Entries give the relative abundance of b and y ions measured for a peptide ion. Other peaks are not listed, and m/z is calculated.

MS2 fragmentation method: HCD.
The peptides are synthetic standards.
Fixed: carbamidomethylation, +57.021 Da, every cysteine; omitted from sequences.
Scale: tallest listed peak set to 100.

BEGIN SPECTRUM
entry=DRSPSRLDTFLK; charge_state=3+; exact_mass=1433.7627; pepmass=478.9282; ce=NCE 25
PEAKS
1) 147.113: 25 y1
2) 464.236: 25 b8++
3) 514.760: 17 b9++
4) 588.294: 58 b10++
5) 644.836: 100 b11++
END SPECTRUM

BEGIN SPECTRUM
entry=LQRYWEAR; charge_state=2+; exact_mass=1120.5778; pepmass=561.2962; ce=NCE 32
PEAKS
1) 175.119: 29 y1
2) 242.150: 10 b2
3) 246.156: 100 y2
4) 374.200: 2 b5++
5) 375.199: 4 y3
6) 398.251: 12 b3
7) 438.722: 2 b6++
8) 440.725: 5 y6++
9) 474.240: 2 b7++
10) 504.754: 5 y7++
11) 724.341: 20 y5
12) 747.394: 8 b5
13) 876.436: 71 b6
14) 947.473: 13 b7
END SPECTRUM

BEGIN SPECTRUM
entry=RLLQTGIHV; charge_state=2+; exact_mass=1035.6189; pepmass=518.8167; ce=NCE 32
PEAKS
1) 118.086: 2 y1
2) 255.145: 58 y2
3) 335.206: 1 b6++
4) 368.229: 1 y3
5) 383.277: 2 b3
6) 425.251: 2 y4
7) 460.277: 38 b8++
8) 511.335: 4 b4
9) 526.298: 2 y5
10) 612.383: 2 b5
11) 669.404: 27 b6
12) 782.488: 100 b7
13) 919.547: 2 b8
END SPECTRUM

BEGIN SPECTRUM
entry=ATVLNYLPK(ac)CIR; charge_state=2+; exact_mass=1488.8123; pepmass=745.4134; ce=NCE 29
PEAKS
1) 173.092: 4 b2
2) 175.119: 4 y1
3) 272.160: 13 b3
4) 385.245: 4 b4
5) 662.351: 3 b6
6) 715.392: 100 y5
7) 775.435: 3 b7
8) 828.476: 42 y6
9) 991.539: 27 y7
10) 1105.582: 40 y8
11) 1218.666: 17 y9
12) 1317.735: 3 y10
END SPECTRUM

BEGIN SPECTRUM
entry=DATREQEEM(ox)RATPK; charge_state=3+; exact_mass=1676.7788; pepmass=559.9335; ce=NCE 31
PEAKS
1) 147.113: 9 y1
2) 187.071: 12 b2
3) 244.166: 53 y2
4) 286.679: 1 y5++
5) 288.119: 2 b3
6) 345.213: 3 y3
7) 351.164: 2 b6++
8) 360.197: 17 y6++
9) 415.686: 3 b7++
10) 424.718: 8 y7++
11) 444.220: 3 b4
12) 553.269: 3 y9++
13) 573.263: 9 b5
14) 617.790: 3 y10++
15) 631.775: 7 b10++
16) 667.294: 10 b11++
17) 701.321: 7 b6
18) 717.818: 100 b12++
19) 719.387: 2 y6
20) 746.365: 9 y12++
21) 830.364: 10 b7
22) 959.406: 14 b8
END SPECTRUM

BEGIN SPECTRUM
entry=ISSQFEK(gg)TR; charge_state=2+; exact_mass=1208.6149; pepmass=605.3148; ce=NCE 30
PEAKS
1) 175.119: 16 y1
2) 201.123: 26 b2
3) 276.167: 16 y2
4) 288.155: 1 b3
5) 397.711: 5 y5++
6) 416.214: 4 b4
7) 461.741: 6 y6++
8) 505.257: 23 y7++
9) 518.305: 26 y3
10) 548.773: 33 y8++
11) 563.282: 3 b5
12) 647.347: 52 y4
13) 794.416: 100 y5
14) 922.474: 21 y6
15) 1009.506: 50 y7
16) 1096.538: 47 y8
END SPECTRUM

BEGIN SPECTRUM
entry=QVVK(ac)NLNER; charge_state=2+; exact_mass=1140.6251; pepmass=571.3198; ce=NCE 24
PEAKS
1) 175.119: 9 y1
2) 228.134: 29 b2
3) 304.162: 10 y2
4) 327.203: 22 b3
5) 408.222: 45 y6++
6) 418.204: 31 y3
7) 457.756: 78 y7++
8) 497.308: 5 b4
9) 507.291: 4 y8++
10) 531.289: 25 y4
11) 645.331: 100 y5
12) 815.437: 73 y6
13) 914.505: 90 y7
14) 1013.574: 3 y8
END SPECTRUM

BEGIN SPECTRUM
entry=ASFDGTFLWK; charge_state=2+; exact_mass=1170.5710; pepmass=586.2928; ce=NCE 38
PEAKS
1) 147.113: 25 y1
2) 159.076: 31 b2
3) 306.145: 16 b3
4) 333.192: 100 y2
5) 421.172: 22 b4
6) 446.276: 33 y3
7) 507.258: 1 y8++
8) 593.345: 21 y4
9) 694.392: 6 y5
10) 751.414: 47 y6
11) 866.441: 60 y7
12) 1013.509: 12 y8
13) 1100.541: 3 y9
END SPECTRUM

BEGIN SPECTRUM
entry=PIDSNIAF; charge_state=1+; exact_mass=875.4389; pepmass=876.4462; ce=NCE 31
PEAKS
1) 166.086: 2 y1
2) 211.144: 24 b2
3) 237.123: 4 y2
4) 326.171: 83 b3
5) 413.203: 36 b4
6) 527.246: 100 b5
7) 640.330: 64 b6
8) 711.367: 15 b7
END SPECTRUM

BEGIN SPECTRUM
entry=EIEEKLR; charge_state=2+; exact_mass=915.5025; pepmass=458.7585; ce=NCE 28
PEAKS
1) 175.119: 14 y1
2) 243.134: 16 b2
3) 273.174: 6 y4++
4) 288.203: 16 y2
5) 394.237: 14 y6++
6) 416.298: 28 y3
7) 545.341: 35 y4
8) 674.383: 100 y5
END SPECTRUM

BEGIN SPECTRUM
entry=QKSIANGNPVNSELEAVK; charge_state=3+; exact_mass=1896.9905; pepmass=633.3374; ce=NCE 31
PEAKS
1) 147.113: 12 y1
2) 246.181: 5 y2
3) 257.161: 1 b2
4) 317.218: 8 y3
5) 407.214: 8 b8++
6) 446.261: 7 y4
7) 455.741: 6 b9++
8) 528.314: 2 b5
9) 543.295: 31 y10++
10) 559.345: 13 y5
11) 600.317: 2 y11++
12) 688.388: 8 y6
13) 699.378: 6 b7
14) 775.420: 21 y7
15) 813.421: 34 b8
16) 889.463: 100 y8
17) 988.531: 13 y9
18) 1085.584: 27 y10
END SPECTRUM

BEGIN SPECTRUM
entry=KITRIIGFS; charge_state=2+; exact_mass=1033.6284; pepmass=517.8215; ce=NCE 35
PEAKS
1) 106.050: 19 y1
2) 242.186: 6 b2
3) 250.171: 2 b4++
4) 253.118: 18 y2
5) 306.713: 4 b5++
6) 310.140: 2 y3
7) 363.255: 7 b6++
8) 391.766: 9 b7++
9) 423.224: 3 y4
10) 465.300: 15 b8++
11) 499.335: 11 b4
12) 612.419: 11 b5
13) 692.409: 6 y6
14) 725.503: 16 b6
15) 782.525: 35 b7
16) 793.457: 100 y7
17) 906.541: 69 y8
18) 929.593: 13 b8
END SPECTRUM

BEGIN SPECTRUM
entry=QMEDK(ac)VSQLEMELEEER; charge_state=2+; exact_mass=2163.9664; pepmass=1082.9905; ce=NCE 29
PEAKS
1) 175.119: 11 y1
2) 260.106: 9 b2
3) 304.162: 15 y2
4) 389.149: 5 b3
5) 433.204: 17 y3
6) 504.176: 21 b4
7) 562.247: 17 y4
8) 674.281: 12 b5
9) 675.331: 20 y5
10) 773.350: 4 b6
11) 804.373: 16 y6
12) 935.414: 29 y7
13) 1064.456: 47 y8
14) 1177.541: 34 y9
15) 1305.599: 17 y10
16) 1392.631: 100 y11
17) 1491.700: 21 y12
END SPECTRUM

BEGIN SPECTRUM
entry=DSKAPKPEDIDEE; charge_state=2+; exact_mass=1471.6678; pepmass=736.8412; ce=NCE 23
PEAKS
1) 148.060: 11 y1
2) 203.066: 2 b2
3) 277.103: 14 y2
4) 331.161: 17 b3
5) 392.130: 20 y3
6) 402.198: 56 b4
7) 484.738: 4 b9++
8) 499.251: 3 b5
9) 505.214: 11 y4
10) 541.280: 13 b10++
11) 598.793: 44 b11++
12) 620.241: 3 y5
13) 627.346: 22 b6
14) 635.812: 21 y11++
15) 663.315: 100 b12++
16) 679.328: 66 y12++
17) 846.336: 35 y7
18) 853.441: 8 b8
19) 968.468: 14 b9
20) 974.431: 3 y8
21) 1071.484: 59 y9
22) 1081.552: 27 b10
23) 1142.521: 27 y10
24) 1196.579: 22 b11
25) 1325.622: 3 b12
END SPECTRUM